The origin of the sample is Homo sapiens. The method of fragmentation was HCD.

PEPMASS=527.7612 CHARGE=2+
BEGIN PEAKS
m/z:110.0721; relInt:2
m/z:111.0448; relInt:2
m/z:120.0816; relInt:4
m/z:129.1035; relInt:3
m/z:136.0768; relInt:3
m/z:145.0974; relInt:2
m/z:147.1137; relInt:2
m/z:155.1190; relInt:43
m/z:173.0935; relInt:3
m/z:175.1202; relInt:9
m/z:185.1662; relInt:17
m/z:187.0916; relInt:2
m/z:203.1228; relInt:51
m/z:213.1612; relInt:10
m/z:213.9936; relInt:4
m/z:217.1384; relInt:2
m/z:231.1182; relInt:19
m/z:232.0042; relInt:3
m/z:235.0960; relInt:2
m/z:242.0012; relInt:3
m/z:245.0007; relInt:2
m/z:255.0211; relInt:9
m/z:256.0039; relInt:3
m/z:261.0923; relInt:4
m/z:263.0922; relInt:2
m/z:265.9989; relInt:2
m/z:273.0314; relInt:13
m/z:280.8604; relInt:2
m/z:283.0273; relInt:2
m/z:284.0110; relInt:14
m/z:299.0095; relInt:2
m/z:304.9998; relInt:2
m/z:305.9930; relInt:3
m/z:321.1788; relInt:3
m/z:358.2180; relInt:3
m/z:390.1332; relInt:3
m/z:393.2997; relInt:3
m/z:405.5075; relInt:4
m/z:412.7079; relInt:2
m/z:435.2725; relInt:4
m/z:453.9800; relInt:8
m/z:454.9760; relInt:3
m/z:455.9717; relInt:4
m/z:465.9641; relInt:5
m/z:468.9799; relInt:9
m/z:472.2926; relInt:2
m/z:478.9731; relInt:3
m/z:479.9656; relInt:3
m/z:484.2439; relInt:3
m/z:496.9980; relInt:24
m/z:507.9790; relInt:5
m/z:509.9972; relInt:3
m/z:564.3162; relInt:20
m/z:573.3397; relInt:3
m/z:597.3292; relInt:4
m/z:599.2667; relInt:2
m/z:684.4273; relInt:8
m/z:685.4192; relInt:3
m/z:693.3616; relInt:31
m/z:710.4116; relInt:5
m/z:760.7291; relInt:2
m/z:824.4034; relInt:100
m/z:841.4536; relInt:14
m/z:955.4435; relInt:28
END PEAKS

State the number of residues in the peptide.
Number of residues: 8.

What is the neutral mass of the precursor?
1053.508 Da [(m/z − 1.00728) × 2].

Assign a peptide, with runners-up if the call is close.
{"VMMEEIFR": 0.99}

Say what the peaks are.
120.0816  Imm-F
175.1202  y1
203.1228  a2
231.1182  b2
235.0960  int MM-28
261.0923  int ME
263.0922  int MM
390.1332  int MEE
412.7079  y6(2+)
435.2725  y3
564.3162  y4
693.3616  y5
824.4034  y6
955.4435  y7

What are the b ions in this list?
b2.

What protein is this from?
Bleomycin hydrolase (BLMH, Q13867), residues 211 to 218.

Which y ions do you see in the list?
y1, y3, y4, y5, y6 and y7.

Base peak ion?
You are looking at y6 at m/z 824.4034, which corresponds to the last 6 residues (MEEIFR), charge 1+.